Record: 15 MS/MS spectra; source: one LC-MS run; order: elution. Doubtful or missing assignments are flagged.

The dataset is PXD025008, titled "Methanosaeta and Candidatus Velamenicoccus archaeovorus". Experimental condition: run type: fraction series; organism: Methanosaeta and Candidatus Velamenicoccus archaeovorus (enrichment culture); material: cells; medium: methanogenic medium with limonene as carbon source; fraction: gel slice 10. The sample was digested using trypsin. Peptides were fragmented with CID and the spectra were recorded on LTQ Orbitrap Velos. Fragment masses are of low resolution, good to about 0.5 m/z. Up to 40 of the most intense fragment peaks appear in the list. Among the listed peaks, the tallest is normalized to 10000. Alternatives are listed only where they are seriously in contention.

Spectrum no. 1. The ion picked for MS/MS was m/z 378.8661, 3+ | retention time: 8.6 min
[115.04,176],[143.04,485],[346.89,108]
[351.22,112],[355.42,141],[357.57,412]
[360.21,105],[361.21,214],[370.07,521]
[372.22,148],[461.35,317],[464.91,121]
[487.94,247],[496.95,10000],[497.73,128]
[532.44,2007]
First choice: AAAKEGM(+15.99)ELAK
How sure: 0.90
Other possibilities: none found
Neutral mass: 1133.576 Da; Stretches of unproven order: K4-K11
Assignments: 461.35 [y_8 2+]; 496.95 [y_9 2+]; 532.44 [y_10 2+]; 143.04 [b_2]; 487.94 [y_9-H2O 2+]

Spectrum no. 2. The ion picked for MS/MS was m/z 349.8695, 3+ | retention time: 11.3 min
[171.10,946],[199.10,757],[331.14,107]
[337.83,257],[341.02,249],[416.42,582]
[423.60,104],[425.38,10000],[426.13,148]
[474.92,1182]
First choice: VVGTQPYKR
How sure: 0.90
Other possibilities: none found
Neutral mass: 1046.587 Da; Stretches of unproven order: G3-R9
Assignments: 425.38 [y_7 2+]; 474.92 [y_8 2+]; 199.10 [b_2]; 416.42 [y_7-H2O 2+]; 171.10 [a_2]

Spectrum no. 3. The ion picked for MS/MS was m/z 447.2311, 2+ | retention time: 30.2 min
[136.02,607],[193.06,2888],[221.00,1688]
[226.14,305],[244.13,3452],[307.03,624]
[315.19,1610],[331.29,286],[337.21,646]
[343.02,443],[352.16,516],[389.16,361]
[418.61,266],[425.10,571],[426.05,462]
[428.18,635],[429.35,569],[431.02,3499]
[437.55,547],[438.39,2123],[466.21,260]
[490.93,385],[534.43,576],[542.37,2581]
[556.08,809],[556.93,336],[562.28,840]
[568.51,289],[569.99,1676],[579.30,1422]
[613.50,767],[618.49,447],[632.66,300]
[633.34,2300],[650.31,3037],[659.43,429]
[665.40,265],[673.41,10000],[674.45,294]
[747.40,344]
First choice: GYMNLAPK
How sure: 0.99
Other possibilities: none found
Neutral mass: 892.448 Da; Stretches of unproven order: G1-Y2
Assignments: 244.13 [y_2]; 315.19 [y_3]; 542.37 [y_5]; 673.41 [y_6]; 337.21 [y_6 2+]; 221.00 [b_2]; 352.16 [b_3]; 466.21 [b_4]; 579.30 [b_5]; 650.31 [b_6]; 747.40 [b_7]; 226.14 [y_2-H2O]; 562.28 [b_5-NH3]; 633.34 [b_6-NH3]; 193.06 [a_2]; 438.39 [prec-H2O 2+]; 136.02 [imm. Y]; 674.45 [y_6 iso1]

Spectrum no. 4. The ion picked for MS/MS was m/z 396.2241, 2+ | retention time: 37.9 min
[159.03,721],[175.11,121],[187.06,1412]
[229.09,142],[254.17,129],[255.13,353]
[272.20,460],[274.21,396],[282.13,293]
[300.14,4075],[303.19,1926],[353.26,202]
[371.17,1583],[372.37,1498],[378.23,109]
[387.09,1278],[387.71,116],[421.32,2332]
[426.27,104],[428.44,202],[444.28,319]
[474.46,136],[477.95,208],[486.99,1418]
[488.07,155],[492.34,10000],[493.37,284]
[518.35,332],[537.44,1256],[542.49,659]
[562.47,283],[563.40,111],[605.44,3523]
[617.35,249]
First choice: DAIAFVR
How sure: 0.99
Other possibilities: none found
Neutral mass: 790.434 Da; Stretches of unproven order: D1-A2
Assignments: 175.11 [y_1]; 274.21 [y_2]; 421.32 [y_3]; 492.34 [y_4]; 605.44 [y_5]; 303.19 [y_5 2+]; 187.06 [b_2]; 300.14 [b_3]; 371.17 [b_4]; 518.35 [b_5]; 617.35 [b_6]; 282.13 [b_3-H2O]; 353.26 [b_4-H2O]; 159.03 [a_2]; 272.20 [a_3]; 387.09 [prec-H2O 2+]; 493.37 [y_4 iso1]

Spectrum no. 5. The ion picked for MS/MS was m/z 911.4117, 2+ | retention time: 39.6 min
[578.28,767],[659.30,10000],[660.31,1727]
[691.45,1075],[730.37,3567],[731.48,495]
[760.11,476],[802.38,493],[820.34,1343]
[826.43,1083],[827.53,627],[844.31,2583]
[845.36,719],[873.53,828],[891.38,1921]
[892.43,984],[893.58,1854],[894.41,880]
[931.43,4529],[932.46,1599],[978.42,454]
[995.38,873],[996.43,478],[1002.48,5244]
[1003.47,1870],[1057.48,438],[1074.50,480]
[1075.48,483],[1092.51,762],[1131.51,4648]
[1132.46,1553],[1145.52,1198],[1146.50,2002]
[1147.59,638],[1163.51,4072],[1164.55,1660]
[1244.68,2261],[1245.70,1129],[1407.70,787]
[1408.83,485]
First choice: LGDEYLEASNAPEEER
How sure: 0.99
Other possibilities: none found
Neutral mass: 1820.809 Da; Stretches of unproven order: L1-E4, P12-R16
Assignments: 659.30 [y_5]; 730.37 [y_6]; 844.31 [y_7]; 931.43 [y_8]; 1002.48 [y_9]; 1131.51 [y_10]; 1244.68 [y_11]; 1407.70 [y_12]; 578.28 [b_5]; 691.45 [b_6]; 820.34 [b_7]; 891.38 [b_8]; 978.42 [b_9]; 1092.51 [b_10]; 1163.51 [b_11]; 802.38 [b_7-H2O]; 1074.50 [b_10-H2O]; 1075.48 [b_10-NH3]; 1145.52 [b_11-H2O]; 1146.50 [b_11-NH3]; 826.43 [y_7-H2O or y_14 2+]; 660.31 [y_5 iso1]; 731.48 [y_6 iso1]; 845.36 [y_7 iso1]; 892.43 [b_8 iso1]; 932.46 [y_8 iso1]; 1003.47 [y_9 iso1]; 1132.46 [y_10 iso1]; 1147.59 [b_11-NH3 iso1]; 1164.55 [b_11 iso1]; 1245.70 [y_11 iso1]; 1408.83 [y_12 iso1]

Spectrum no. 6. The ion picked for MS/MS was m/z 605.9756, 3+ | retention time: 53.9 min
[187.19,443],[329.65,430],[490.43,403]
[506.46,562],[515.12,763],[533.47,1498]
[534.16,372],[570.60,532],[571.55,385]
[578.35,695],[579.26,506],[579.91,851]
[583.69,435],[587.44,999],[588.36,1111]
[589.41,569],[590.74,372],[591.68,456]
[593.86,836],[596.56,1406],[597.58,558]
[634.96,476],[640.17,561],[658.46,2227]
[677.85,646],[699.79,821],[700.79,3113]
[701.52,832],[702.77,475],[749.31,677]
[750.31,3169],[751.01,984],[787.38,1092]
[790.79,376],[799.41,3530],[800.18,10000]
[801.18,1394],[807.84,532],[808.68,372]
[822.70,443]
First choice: EIMSSPVTAIEPDASIR
How sure: 0.60
Other possibilities: none found
Neutral mass: 1814.905 Da
Assignments: 658.46 [y_6]; 329.65 [y_6 2+]; 787.38 [y_7]; 634.96 [y_12 2+]; 579.91 [b_11 2+]

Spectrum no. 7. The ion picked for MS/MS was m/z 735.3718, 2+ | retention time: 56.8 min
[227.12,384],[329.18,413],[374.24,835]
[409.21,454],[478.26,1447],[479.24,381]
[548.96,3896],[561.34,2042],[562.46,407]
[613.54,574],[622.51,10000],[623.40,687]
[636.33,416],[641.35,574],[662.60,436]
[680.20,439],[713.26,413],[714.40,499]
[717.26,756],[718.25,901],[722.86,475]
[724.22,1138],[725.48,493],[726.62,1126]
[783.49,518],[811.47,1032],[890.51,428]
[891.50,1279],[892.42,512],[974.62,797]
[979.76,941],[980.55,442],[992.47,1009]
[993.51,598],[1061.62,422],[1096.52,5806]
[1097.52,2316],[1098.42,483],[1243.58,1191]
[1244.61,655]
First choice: (-17.03)-QIIASYSYPGM(+15.99)IK
How sure: 0.98
Other possibilities: none found
Neutral mass: 1468.729 Da; Stretches of unproven order: I2-A4, P9-K13
Assignments: 561.34 [y_5]; 724.22 [y_6]; 811.47 [y_7]; 974.62 [y_8]; 1061.62 [y_9]; 680.20 [y_12 2+]; 409.21 [b_4]; 478.26 [b_5-H2O]; 641.35 [b_6-H2O]; 891.50 [b_8-H2O]; 726.62 [prec-H2O 2+]; 562.46 [y_5 iso1]

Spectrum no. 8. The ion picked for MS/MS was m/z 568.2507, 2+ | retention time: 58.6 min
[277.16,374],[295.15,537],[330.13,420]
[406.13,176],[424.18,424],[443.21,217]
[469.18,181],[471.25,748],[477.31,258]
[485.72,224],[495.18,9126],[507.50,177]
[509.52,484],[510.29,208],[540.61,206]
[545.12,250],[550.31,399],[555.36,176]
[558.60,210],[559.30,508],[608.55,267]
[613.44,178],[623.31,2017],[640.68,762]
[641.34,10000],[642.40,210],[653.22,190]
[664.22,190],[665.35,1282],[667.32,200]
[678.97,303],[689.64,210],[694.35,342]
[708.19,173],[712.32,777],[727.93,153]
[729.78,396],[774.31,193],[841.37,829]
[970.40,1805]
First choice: SYGYGIAEEF
How sure: 0.99
Other possibilities: none found
Neutral mass: 1134.487 Da; Stretches of unproven order: S1-Y4, G5-I6
Assignments: 295.15 [y_2]; 424.18 [y_3]; 495.18 [y_4]; 665.35 [y_6]; 471.25 [b_4]; 641.34 [b_6]; 712.32 [b_7]; 841.37 [b_8]; 970.40 [b_9]; 277.16 [y_2-H2O]; 623.31 [b_6-H2O]; 694.35 [b_7-H2O]; 443.21 [a_4]; 559.30 [prec-H2O 2+]; 642.40 [b_6 iso1]

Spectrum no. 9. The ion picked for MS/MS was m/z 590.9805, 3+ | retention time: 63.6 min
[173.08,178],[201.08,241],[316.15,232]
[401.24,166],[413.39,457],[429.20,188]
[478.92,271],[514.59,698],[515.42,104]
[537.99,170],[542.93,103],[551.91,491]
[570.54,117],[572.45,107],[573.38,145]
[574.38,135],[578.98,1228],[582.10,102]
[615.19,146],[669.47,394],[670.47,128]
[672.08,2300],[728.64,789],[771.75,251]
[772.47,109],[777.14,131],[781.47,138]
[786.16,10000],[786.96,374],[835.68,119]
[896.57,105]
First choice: TVDLWEAMRPNLVAR
How sure: 0.99
Other possibilities: none found
Neutral mass: 1769.920 Da; Stretches of unproven order: T1-V2, P10-R15
Assignments: 669.47 [y_6]; 413.39 [y_7 2+]; 478.92 [y_8 2+]; 514.59 [y_9 2+]; 578.98 [y_10 2+]; 672.08 [y_11 2+]; 728.64 [y_12 2+]; 786.16 [y_13 2+]; 201.08 [b_2]; 316.15 [b_3]; 551.91 [b_9 2+]; 670.47 [y_6 iso1]

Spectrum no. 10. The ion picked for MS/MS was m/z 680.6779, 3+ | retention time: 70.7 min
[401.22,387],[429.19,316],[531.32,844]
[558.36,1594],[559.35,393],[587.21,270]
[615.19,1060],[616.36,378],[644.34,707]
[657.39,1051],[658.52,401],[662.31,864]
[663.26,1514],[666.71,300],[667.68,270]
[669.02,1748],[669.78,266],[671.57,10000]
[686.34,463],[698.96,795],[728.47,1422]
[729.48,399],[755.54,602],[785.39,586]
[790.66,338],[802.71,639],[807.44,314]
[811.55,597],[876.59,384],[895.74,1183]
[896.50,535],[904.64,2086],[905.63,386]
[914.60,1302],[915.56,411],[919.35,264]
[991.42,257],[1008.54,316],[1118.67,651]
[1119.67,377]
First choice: TMSVGAASTLLSNYLNQNR
How sure: 0.90
Other possibilities: none found
Neutral mass: 2039.012 Da; Stretches of unproven order: T1-M2, S3-V4, G5-L10, S12-N13, N16-Q17, N18-R19
Assignments: 531.32 [y_4]; 644.34 [y_5]; 807.44 [y_6]; 1008.54 [y_8]; 811.55 [y_15 2+]; 904.64 [y_17 2+]; 919.35 [b_10]; 698.96 [b_14 2+]; 755.54 [b_15 2+]; 876.59 [b_17 2+]; 991.42 [y_8-NH3]; 895.74 [y_17-H2O 2+]; 401.22 [b_4-H2O]

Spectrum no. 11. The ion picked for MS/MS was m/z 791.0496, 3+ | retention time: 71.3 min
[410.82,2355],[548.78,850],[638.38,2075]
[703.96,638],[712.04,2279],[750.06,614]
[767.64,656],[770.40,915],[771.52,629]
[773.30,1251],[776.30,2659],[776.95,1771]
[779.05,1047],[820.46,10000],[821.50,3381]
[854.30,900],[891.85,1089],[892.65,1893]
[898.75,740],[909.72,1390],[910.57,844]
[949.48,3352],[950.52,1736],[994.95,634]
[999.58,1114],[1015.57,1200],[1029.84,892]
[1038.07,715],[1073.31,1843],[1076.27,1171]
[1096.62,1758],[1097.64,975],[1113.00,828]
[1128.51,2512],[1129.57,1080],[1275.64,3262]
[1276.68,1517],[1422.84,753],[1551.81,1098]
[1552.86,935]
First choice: LISPDGSESELFFEPYQDGLK
How sure: 0.90
Other possibilities: none found
Neutral mass: 2370.127 Da; Stretches of unproven order: P4-E10, P15-L20
Assignments: 820.46 [y_7]; 410.82 [y_7 2+]; 949.48 [y_8]; 1096.62 [y_9]; 548.78 [y_9 2+]; 1029.84 [y_18 2+]; 1073.31 [y_19 2+]; 1015.57 [b_10]; 1128.51 [b_11]; 1275.64 [b_12]; 638.38 [b_12 2+]; 1422.84 [b_13]; 712.04 [b_13 2+]; 1551.81 [b_14]; 776.30 [b_14 2+]; 1113.00 [b_20 2+]; 767.64 [b_14-H2O 2+]; 821.50 [y_7 iso1]; 950.52 [y_8 iso1]; 1097.64 [y_9 iso1]; 1276.68 [b_12 iso1]; 1552.86 [b_14 iso1]

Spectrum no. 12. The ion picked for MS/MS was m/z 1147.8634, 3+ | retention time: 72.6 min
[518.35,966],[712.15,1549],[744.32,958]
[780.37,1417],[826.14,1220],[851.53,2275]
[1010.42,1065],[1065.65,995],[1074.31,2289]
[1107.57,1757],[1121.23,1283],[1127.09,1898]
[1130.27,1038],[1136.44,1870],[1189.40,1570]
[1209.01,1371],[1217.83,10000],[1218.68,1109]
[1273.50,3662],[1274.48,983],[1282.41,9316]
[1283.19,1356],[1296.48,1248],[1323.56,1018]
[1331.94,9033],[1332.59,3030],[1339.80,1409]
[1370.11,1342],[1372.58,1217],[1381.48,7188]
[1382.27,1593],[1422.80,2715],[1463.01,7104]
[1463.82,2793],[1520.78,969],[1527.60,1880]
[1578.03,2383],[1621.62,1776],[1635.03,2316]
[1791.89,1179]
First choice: LSSTEYVVEGDDLHFVNNPAM(+15.99)QQFWDDIR
How sure: 0.99
Other possibilities: none found
Neutral mass: 3440.568 Da; Stretches of unproven order: L1-S2, S3-T4, E5-Y6, L13-V16, P19-M21, W25-R29
Assignments: 851.53 [y_6]; 1107.57 [y_8]; 1422.80 [y_11]; 712.15 [y_11 2+]; 826.14 [y_13 2+]; 1074.31 [y_17 2+]; 1189.40 [y_19 2+]; 1217.83 [y_20 2+]; 1282.41 [y_21 2+]; 1331.94 [y_22 2+]; 1381.48 [y_23 2+]; 1527.60 [y_25 2+]; 1621.62 [y_27 2+]; 780.37 [b_7]; 1065.65 [b_10]; 1791.89 [b_16]; 1010.42 [b_18 2+]; 1296.48 [b_23 2+]; 1370.11 [b_24 2+]; 518.35 [y_4 or b_5]; 1463.01 [y_24 2+ or b_25 2+]; 1578.03 [y_26 2+ or b_27 2+]

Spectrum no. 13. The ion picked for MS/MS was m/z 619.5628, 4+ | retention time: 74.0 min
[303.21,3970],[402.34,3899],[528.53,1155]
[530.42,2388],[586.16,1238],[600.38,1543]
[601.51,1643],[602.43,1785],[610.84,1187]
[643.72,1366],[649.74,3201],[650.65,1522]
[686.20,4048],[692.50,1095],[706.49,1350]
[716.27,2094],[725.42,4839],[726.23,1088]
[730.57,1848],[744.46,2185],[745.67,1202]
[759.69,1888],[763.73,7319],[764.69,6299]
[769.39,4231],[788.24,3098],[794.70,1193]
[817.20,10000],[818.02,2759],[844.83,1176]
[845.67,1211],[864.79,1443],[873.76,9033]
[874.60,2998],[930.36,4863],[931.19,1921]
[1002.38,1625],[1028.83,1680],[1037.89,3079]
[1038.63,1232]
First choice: AVAAEEKENLDEAFDLLSQVGAR
How sure: 0.99
Other possibilities: none found
Neutral mass: 2474.222 Da; Stretches of unproven order: A1-V2, A3-L10, E12-A13, G21-R23
Assignments: 303.21 [y_3]; 402.34 [y_4]; 530.42 [y_5]; 730.57 [y_7]; 769.39 [y_21 3+]; 528.53 [b_10 2+]; 586.16 [b_11 2+]; 686.20 [b_13 2+]; 759.69 [b_14 2+]; 817.20 [b_15 2+]; 873.76 [b_16 2+]; 930.36 [b_17 2+]; 1037.89 [b_19 2+]; 600.38 [y_6-NH3]; 1038.63 [b_10-NH3]; 1028.83 [b_19-H2O 2+]

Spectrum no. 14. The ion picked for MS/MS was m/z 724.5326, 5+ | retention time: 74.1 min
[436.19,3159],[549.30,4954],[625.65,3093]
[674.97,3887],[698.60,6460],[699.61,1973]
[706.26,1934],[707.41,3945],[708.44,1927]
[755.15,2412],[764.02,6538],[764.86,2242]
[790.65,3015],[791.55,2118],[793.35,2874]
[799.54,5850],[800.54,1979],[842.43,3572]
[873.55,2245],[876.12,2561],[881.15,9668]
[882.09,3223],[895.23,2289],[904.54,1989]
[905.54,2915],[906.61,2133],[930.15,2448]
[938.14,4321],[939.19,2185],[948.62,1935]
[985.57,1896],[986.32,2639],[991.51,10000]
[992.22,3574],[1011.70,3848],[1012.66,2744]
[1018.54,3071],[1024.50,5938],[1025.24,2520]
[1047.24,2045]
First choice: YYHVNADMTFGNLAFNPDDYHAAVDEVIAAM(+15.99)K
How sure: 0.90
Other possibilities: none found
Neutral mass: 3617.627 Da; Stretches of unproven order: Y1-M8, G11-N12, P17-A23, V24-V27, A29-K32
Assignments: 436.19 [y_4]; 549.30 [y_5]; 991.51 [y_9]; 881.15 [y_16 2+]; 938.14 [y_17 2+]; 625.65 [y_17 3+]; 1011.70 [y_18 2+]; 674.97 [y_18 3+]; 1047.24 [y_19 2+]; 698.60 [y_19 3+]; 793.35 [y_22 3+]; 842.43 [y_23 3+]; 876.12 [y_24 3+]; 707.41 [b_12 2+]; 764.02 [b_13 2+]; 799.54 [b_14 2+]; 930.15 [b_16 2+]; 1024.50 [b_27 3+]

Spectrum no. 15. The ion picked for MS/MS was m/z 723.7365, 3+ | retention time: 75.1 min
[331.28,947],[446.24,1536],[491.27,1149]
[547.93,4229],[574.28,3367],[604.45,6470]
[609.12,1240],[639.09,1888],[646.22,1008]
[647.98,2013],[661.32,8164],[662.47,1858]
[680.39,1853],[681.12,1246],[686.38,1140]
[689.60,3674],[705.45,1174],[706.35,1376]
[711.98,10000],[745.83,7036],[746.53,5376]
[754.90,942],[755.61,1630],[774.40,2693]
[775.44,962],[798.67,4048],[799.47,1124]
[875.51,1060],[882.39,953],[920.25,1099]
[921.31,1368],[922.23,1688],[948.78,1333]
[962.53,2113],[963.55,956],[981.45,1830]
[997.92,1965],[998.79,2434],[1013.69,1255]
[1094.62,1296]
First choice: SQIM(+15.99)PLPVVLLSTISQDGVR
How sure: 0.99
Other possibilities: none found
Neutral mass: 2168.188 Da; Stretches of unproven order: S1-I3, M4-L6, P7-V8
Assignments: 446.24 [y_4]; 574.28 [y_5]; 661.32 [y_6]; 774.40 [y_7]; 875.51 [y_8]; 962.53 [y_9]; 921.31 [y_17 2+]; 686.38 [b_6]; 882.39 [b_8]; 981.45 [b_9]; 1094.62 [b_10]; 547.93 [b_10 2+]; 604.45 [b_11 2+]; 647.98 [b_12 2+]; 754.90 [b_14 2+]; 798.67 [b_15 2+]; 920.25 [b_17 2+]; 948.78 [b_18 2+]; 997.92 [b_19 2+]; 639.09 [b_12-H2O 2+]; 689.60 [b_13-H2O 2+]; 745.83 [b_14-H2O 2+]; 331.28 [y_3 or y_6 2+]; 662.47 [y_6 iso1]; 775.44 [y_7 iso1]